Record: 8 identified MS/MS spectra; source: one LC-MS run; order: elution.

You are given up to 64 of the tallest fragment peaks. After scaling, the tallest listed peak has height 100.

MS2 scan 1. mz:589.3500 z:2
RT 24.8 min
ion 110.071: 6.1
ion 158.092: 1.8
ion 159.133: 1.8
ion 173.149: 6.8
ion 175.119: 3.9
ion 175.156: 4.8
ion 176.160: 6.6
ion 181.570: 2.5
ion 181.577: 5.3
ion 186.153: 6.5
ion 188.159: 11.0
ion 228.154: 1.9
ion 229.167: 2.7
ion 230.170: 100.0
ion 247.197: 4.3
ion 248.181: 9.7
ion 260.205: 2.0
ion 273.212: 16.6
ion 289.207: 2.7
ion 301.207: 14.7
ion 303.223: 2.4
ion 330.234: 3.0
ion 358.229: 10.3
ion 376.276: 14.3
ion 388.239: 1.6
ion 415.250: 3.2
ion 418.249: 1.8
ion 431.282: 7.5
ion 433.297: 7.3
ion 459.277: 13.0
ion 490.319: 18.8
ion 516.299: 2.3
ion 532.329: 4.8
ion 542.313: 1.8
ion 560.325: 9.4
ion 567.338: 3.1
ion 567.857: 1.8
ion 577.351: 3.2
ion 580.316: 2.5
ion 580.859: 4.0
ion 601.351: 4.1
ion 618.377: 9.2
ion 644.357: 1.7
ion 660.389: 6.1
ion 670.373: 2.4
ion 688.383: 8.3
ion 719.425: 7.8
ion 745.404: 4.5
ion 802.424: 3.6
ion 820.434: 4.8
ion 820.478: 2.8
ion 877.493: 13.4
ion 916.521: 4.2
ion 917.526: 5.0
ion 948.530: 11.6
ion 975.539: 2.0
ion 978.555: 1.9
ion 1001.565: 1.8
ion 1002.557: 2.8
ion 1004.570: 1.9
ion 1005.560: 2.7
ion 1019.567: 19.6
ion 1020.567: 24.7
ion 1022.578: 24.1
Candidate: [+229.1629]-AGTTQGGK[+229.1629], 0.99
Explained intensity: 57%; Order taken from the database: none
Peak assignments: 230.17 -> whole tag, 490.32 -> y3, 273.21 -> a1, 301.21 -> b1, 376.28 -> y1, 877.49 -> y7, 459.28 -> b3, 358.23 -> b2, 560.33 -> b4, 618.38 -> y4, 688.38 -> b5, 719.43 -> y5, 431.28 -> a3, 433.30 -> y2, 660.39 -> a5, 532.33 -> a4, 745.40 -> b6, 601.35 -> y4-NH3, 802.42 -> b7, 330.23 -> a2, 820.48 -> y6, 670.37 -> b5-H2O, 542.31 -> b4-H2O

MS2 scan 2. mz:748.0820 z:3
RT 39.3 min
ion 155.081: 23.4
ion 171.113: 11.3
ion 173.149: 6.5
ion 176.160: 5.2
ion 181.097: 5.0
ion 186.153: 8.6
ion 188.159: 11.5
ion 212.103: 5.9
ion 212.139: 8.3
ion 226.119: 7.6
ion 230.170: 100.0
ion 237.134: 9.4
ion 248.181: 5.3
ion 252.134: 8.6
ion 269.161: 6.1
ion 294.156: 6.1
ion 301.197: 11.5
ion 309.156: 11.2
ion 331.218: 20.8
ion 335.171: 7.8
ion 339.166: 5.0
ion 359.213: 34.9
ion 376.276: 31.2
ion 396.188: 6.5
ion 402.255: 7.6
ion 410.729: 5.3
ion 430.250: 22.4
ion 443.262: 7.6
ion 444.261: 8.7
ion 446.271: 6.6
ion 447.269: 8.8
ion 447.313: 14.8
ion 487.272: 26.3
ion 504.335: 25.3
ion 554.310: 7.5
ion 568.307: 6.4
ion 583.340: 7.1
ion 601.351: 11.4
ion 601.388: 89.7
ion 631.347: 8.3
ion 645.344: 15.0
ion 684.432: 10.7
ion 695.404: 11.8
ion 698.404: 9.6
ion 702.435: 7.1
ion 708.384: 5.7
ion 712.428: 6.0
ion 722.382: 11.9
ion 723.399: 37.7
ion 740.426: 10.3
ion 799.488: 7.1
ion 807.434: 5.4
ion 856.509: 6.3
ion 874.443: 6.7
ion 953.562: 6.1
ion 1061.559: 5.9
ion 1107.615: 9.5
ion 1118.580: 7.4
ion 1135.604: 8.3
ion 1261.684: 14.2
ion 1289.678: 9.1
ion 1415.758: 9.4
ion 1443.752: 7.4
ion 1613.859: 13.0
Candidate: [+229.1629]-EAGPRPPGSGPGPGPTPGAK[+229.1629], 0.99
Explained intensity: 75%; Order taken from the database: P4-R5, P6-G10, P11-G12
Peak assignments: 230.17 -> whole tag, 601.39 -> y4, 723.40 -> b5-NH3, 359.21 -> b1, 376.28 -> y1, 487.27 -> b3, 504.34 -> y3, 155.08 -> internal GP, 430.25 -> b2, 331.22 -> a1, 645.34 -> b12++, 447.31 -> y2, 1261.68 -> a12, 722.38 -> b14++, 301.20 -> y4++, 309.16 -> internal GPGP, 740.43 -> b5, 1107.62 -> a10, 1415.76 -> a14, 1289.68 -> b12, 252.13 -> internal PPG, 1135.60 -> b10, 226.12 -> internal AGP, 402.26 -> a2, 1443.75 -> b14, 1118.58 -> b10-NH3, 702.44 -> y5, 799.49 -> y6, 396.19 -> internal PPGSG, 568.31 -> b10++, 856.51 -> y7, 953.56 -> y8, 712.43 -> a5, 212.10 -> internal GPG, 1061.56 -> b9-NH3, 410.73 -> b6-NH3++, 339.17 -> internal PPGS

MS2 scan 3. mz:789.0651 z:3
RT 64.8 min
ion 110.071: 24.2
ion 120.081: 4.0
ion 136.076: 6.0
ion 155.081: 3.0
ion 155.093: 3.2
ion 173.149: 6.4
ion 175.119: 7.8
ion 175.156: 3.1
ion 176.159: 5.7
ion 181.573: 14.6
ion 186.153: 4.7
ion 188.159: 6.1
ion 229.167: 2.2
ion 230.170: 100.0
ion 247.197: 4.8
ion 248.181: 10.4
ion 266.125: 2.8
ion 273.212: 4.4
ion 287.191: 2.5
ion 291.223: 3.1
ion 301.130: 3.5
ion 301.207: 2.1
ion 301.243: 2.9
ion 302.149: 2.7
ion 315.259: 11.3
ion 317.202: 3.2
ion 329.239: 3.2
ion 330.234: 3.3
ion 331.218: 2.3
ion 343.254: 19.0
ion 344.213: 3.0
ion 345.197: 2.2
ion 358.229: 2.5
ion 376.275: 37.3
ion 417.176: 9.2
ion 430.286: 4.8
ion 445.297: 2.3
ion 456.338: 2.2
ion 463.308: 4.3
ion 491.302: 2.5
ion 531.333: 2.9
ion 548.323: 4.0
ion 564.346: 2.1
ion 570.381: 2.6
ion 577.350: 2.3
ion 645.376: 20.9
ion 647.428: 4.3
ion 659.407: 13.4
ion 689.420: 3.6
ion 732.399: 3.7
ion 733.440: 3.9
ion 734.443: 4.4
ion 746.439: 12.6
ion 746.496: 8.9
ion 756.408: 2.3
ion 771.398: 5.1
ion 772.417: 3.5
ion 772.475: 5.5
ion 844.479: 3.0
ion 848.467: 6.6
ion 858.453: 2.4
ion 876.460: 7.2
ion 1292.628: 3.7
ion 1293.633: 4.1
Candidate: [+229.1629]-ISTSNGSPGFDYHQPGDK[+229.1629], 0.99
Explained intensity: 58%; Order taken from the database: S4-S7, P8-D11, Y12-Q14
Peak assignments: 230.17 -> whole tag, 376.28 -> y1, 110.07 -> imm(H), 645.38 -> y4, 343.25 -> b1, 315.26 -> a1, 417.18 -> internal PGFD, 876.46 -> b7, 848.47 -> a7, 136.08 -> imm(Y), 430.29 -> b2, 1293.63 -> b11 isotope, 120.08 -> imm(F), 548.32 -> y3, 1292.63 -> b11, 531.33 -> b3, 302.15 -> internal PGF, 491.30 -> y2, 858.45 -> b7-H2O, 756.41 -> y5-NH3

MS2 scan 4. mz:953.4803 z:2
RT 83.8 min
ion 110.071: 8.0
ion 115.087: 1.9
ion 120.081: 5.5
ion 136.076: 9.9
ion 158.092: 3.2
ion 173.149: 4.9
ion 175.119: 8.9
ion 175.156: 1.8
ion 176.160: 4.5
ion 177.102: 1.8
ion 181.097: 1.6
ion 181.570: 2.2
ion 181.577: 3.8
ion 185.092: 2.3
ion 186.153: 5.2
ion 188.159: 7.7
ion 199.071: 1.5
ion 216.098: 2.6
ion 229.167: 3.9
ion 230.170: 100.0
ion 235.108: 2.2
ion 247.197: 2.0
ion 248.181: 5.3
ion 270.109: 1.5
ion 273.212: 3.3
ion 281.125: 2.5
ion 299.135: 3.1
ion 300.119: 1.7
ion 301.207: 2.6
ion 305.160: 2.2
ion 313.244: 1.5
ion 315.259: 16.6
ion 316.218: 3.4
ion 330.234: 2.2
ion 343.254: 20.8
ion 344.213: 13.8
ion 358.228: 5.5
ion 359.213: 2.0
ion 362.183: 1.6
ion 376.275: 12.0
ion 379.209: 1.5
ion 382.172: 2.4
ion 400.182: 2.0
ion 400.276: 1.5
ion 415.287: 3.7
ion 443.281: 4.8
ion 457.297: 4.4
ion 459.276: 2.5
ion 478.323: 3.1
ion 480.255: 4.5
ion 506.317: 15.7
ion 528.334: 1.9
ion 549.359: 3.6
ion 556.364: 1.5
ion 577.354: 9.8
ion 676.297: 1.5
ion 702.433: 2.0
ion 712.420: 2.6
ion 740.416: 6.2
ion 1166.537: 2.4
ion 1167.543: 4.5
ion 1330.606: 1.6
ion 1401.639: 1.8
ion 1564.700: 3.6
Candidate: [+229.1629]-IYAYPSNTASETGFR, 0.99
Explained intensity: 60%; Order taken from the database: P5-E11, G13-F14
Peak assignments: 230.17 -> whole tag, 343.25 -> b1, 315.26 -> a1, 506.32 -> b2, 136.08 -> imm(Y), 577.35 -> b3, 175.12 -> y1, 740.42 -> b4, 120.08 -> imm(F), 480.26 -> y4, 549.36 -> a3, 158.09 -> y1-NH3, 478.32 -> a2, 299.14 -> internal PSN, 712.42 -> a4, 281.13 -> internal PSN-H2O, 1166.54 -> y11, 305.16 -> y2-NH3, 400.18 -> internal PSNT, 362.18 -> y3-NH3, 379.21 -> y3

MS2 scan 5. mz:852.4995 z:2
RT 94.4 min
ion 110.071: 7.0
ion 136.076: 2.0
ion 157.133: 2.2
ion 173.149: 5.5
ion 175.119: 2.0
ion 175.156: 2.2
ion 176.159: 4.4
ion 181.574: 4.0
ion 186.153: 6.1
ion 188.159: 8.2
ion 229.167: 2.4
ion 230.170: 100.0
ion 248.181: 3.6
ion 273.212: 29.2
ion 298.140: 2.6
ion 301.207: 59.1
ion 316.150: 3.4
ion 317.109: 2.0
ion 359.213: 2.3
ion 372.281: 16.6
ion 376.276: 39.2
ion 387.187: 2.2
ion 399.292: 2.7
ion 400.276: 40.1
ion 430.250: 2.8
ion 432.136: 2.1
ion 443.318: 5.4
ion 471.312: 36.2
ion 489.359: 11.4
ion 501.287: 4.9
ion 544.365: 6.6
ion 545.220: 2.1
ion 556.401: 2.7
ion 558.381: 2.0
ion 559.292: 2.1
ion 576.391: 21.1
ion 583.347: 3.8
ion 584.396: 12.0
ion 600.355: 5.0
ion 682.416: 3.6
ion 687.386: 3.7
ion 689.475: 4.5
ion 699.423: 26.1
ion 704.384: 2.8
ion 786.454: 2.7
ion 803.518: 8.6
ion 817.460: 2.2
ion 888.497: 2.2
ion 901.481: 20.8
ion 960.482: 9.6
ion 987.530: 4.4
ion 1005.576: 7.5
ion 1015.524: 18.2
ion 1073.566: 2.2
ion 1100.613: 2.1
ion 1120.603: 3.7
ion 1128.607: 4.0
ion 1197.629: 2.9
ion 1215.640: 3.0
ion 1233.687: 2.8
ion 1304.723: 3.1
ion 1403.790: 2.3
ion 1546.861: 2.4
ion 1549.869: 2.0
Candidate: [+229.1629]-AVALDSDNISLK[+229.1629], 0.99
Explained intensity: 82%; Order taken from the database: none
Peak assignments: 230.17 -> whole tag, 301.21 -> b1, 400.28 -> b2, 376.28 -> y1, 471.31 -> b3, 273.21 -> a1, 699.42 -> b5, 576.39 -> y3, 901.48 -> b7, 1015.52 -> b8, 372.28 -> a2, 584.40 -> b4, 489.36 -> y2, 803.52 -> y5, 1005.58 -> y7, 443.32 -> a3, 689.48 -> y4, 987.53 -> a8, 1128.61 -> b9, 1120.60 -> y8, 316.15 -> internal LDS, 1304.72 -> y10, 1215.64 -> b10, 1197.63 -> b10-H2O, 1233.69 -> y9, 786.45 -> b6, 556.40 -> a4, 298.14 -> internal LDS-H2O, 1403.79 -> y11, 387.19 -> internal ALDS, 432.14 -> internal DSDN, 1100.61 -> a9, 558.38 -> y3-H2O, 317.11 -> internal SDN

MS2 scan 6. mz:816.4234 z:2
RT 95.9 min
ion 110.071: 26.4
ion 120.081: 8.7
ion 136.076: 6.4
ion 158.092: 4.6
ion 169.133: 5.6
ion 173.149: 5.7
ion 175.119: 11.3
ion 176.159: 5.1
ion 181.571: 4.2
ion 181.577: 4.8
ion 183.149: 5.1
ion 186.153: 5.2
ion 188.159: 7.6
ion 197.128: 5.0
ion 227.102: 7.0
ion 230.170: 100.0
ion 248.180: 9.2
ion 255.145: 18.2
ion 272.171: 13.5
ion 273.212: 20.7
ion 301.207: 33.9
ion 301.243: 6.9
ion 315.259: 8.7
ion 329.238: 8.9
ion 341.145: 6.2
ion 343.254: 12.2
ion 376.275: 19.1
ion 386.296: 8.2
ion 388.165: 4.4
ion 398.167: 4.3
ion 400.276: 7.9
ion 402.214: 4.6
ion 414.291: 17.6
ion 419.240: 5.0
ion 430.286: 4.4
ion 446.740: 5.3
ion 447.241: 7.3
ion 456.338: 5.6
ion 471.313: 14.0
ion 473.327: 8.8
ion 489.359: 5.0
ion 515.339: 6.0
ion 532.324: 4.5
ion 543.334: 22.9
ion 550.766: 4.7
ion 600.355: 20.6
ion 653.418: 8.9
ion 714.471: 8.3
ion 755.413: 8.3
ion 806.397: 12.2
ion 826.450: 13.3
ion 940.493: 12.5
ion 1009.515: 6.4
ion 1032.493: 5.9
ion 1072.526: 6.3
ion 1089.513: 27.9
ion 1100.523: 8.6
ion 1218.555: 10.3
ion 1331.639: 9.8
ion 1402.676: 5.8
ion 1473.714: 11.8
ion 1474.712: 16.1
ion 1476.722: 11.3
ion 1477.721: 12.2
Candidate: [+229.1629]-ALEGPENC[+57.0215]LFPR, 0.99
Explained intensity: 59%; Order taken from the database: P5-E6
Peak assignments: 230.17 -> whole tag, 301.21 -> b1, 1089.51 -> y9, 543.33 -> b3, 273.21 -> a1, 600.36 -> b4, 255.15 -> y2-NH3, 414.29 -> b2, 272.17 -> y2, 826.45 -> b6, 940.49 -> b7, 806.40 -> y6, 175.12 -> y1, 1218.56 -> y10, 1331.64 -> y11, 120.08 -> imm(F), 1100.52 -> b8, 386.30 -> a2, 227.10 -> internal PE, 1072.53 -> a8, 341.15 -> internal PEN, 515.34 -> a3, 1032.49 -> y8, 419.24 -> y3, 402.21 -> y3-NH3, 158.09 -> y1-NH3, 532.32 -> y4, 388.17 -> internal NC[+57.0215]L, 398.17 -> internal GPEN

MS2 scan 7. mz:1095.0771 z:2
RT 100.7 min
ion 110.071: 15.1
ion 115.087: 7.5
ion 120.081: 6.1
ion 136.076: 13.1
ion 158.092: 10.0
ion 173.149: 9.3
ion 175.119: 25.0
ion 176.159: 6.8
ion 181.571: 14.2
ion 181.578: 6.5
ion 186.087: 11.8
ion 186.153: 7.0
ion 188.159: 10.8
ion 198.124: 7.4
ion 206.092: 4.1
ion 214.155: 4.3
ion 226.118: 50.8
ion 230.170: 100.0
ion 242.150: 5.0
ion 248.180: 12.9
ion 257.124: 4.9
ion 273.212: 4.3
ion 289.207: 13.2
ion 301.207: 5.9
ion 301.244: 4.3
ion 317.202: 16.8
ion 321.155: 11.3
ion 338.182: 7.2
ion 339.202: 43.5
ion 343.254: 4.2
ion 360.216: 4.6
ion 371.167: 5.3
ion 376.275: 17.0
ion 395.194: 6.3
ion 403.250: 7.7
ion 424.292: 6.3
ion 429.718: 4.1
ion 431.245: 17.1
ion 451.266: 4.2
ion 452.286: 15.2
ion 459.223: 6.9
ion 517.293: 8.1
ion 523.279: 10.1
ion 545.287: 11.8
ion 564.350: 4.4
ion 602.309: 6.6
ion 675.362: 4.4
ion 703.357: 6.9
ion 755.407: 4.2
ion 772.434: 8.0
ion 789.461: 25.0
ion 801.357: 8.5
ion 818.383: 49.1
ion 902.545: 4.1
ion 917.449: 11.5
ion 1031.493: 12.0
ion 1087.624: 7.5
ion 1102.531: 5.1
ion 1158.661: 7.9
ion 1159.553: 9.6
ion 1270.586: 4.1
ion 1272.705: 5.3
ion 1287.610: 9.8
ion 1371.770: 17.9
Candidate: [+229.1629]-SNNGTDVNAGQIPQLLYR, 0.99
Explained intensity: 77%; Order taken from the database: P13-Q14
Peak assignments: 230.17 -> whole tag, 226.12 -> internal PQ, 818.38 -> b6, 339.20 -> internal QIP, 175.12 -> y1, 789.46 -> y6, 1371.77 -> y12, 431.25 -> b2, 317.20 -> b1, 452.29 -> internal IPQL, 289.21 -> a1, 136.08 -> imm(Y), 1031.49 -> b8, 545.29 -> b3, 186.09 -> internal NA, 917.45 -> b7, 321.16 -> y2-NH3, 158.09 -> y1-NH3, 1287.61 -> b11, 1159.55 -> b10, 801.36 -> b6-NH3, 517.29 -> a3, 772.43 -> y6-NH3, 1158.66 -> y10, 403.25 -> a2, 1087.62 -> y9, 198.12 -> internal PQ-CO, 338.18 -> y2, 703.36 -> b5, 602.31 -> b4, 371.17 -> internal NAGQ, 1272.71 -> y11, 1102.53 -> b9, 242.15 -> internal QI, 257.12 -> internal AGQ, 675.36 -> a5, 564.35 -> y4, 214.16 -> internal QI-CO, 451.27 -> y3, 902.55 -> y7, 1270.59 -> b11-NH3

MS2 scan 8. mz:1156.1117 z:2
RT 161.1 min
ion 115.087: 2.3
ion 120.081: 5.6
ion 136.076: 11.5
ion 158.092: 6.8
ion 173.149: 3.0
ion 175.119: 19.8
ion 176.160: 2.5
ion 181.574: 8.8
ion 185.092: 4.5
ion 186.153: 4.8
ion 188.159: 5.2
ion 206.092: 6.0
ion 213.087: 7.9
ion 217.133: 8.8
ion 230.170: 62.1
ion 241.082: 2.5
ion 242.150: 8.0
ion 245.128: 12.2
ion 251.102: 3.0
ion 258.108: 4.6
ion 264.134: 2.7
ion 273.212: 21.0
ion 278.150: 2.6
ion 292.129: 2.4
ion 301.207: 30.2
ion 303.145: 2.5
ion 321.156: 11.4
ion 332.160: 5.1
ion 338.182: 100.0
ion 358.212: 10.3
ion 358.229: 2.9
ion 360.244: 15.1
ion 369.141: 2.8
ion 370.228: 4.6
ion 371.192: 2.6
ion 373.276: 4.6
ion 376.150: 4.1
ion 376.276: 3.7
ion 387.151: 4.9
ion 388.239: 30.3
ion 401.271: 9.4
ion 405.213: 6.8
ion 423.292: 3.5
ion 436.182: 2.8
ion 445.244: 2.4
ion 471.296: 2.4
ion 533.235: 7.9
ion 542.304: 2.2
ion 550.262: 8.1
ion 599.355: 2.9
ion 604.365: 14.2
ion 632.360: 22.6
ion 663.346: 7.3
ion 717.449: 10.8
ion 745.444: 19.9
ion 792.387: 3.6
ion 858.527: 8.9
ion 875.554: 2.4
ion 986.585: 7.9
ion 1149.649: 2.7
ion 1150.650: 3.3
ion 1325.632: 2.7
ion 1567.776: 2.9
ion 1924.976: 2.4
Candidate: [+229.1629]-ASPFLLQYIQEEIPDYR, 0.99
Explained intensity: 87%; Order taken from the database: P3-F4, I9-E11, P14-D15
Peak assignments: 338.18 -> y2, 230.17 -> whole tag, 388.24 -> b2, 301.21 -> b1, 632.36 -> b4, 273.21 -> a1, 745.44 -> b5, 175.12 -> y1, 360.24 -> a2, 604.37 -> a4, 245.13 -> internal PF, 136.08 -> imm(Y), 321.16 -> y2-NH3, 717.45 -> a5, 358.21 -> internal PFL, 858.53 -> b6, 217.13 -> internal PF-CO, 550.26 -> y4, 242.15 -> internal LQ, 213.09 -> internal PD, 986.59 -> b7, 533.24 -> y4-NH3, 663.35 -> y5, 158.09 -> y1-NH3, 405.21 -> internal LQY, 120.08 -> imm(F), 332.16 -> internal SPF, 387.15 -> internal QEE, 370.23 -> b2-H2O, 258.11 -> internal QE, 185.09 -> internal SP, 376.15 -> internal PDY, 792.39 -> y6, 1150.65 -> b8 isotope, 599.36 -> internal PFLLQ, 436.18 -> y3-NH3, 369.14 -> internal QEE-H2O, 1325.63 -> y10, 264.13 -> internal QY-CO, 1149.65 -> b8, 371.19 -> internal IQE, 292.13 -> internal QY, 471.30 -> internal PFLL, 445.24 -> internal SPFL

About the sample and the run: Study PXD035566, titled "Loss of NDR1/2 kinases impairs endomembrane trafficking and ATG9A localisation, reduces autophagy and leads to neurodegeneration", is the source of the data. The sample material stems from Mus musculus. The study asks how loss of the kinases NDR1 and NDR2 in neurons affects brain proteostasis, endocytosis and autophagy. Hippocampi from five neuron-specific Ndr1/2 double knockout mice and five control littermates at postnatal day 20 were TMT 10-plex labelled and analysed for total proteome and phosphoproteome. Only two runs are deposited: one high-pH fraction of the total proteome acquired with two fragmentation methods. Proteins were subjected to digestion with trypsin. Which instrument and fragmentation? Orbitrap Eclipse and HCD.